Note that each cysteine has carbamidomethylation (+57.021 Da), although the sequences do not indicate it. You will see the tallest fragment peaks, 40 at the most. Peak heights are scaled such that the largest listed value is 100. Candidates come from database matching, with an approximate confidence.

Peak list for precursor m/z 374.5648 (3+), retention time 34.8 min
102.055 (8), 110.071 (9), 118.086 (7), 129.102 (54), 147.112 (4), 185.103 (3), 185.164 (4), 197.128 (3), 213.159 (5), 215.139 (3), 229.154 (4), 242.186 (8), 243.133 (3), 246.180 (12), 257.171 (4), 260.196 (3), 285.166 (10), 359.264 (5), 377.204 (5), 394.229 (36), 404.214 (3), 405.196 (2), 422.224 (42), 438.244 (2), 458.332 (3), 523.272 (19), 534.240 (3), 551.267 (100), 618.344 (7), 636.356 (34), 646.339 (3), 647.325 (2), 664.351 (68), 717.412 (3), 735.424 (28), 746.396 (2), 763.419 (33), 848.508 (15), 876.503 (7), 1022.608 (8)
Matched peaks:
immonium E 102.055
immonium H 110.071
y1 118.086
int(IV-CO) 185.164
int(IV) 213.159
int(EI-CO) 215.139
y2-NH3 229.154
int(LK) 242.186
int(EI) 243.133
y2 246.180
a2 257.171
b2 285.166
y3 359.264
a3 394.229
b3-H2O 404.214
b3-NH3 405.196
b3 422.224
y4 458.332
a4 523.272
b4-NH3 534.240
b4 551.267
a5 636.356
b5-H2O 646.339
b5-NH3 647.325
b5 664.351
a6 735.424
b6-NH3 746.396
b6 763.419
a7 848.508
b7 876.503
Peptide matches:
  RQHEIVLKV, probability 0.99
Theoretical neutral mass: 1120.6717 Da
Mass error: +0.8 ppm
Share of listed intensity explained: 84%
Bond coverage: 7 of 8
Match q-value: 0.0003

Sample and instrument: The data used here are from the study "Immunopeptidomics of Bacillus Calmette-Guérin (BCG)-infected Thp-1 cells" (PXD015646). Sample conditions: organism: Homo sapiens infected with Mycobacterium bovis BCG; strain: THP-1; material: macrophage-like cells (PMA-differentiated); treatment: infection with BCG-GFP; extract: HLA class I-bound peptides (W6/32 immunoprecipitation); fraction: pooled odd HPLC fractions. Peptides analyzed as is, no protease digest. The experiment used Orbitrap Fusion Lumos as its mass spectrometer.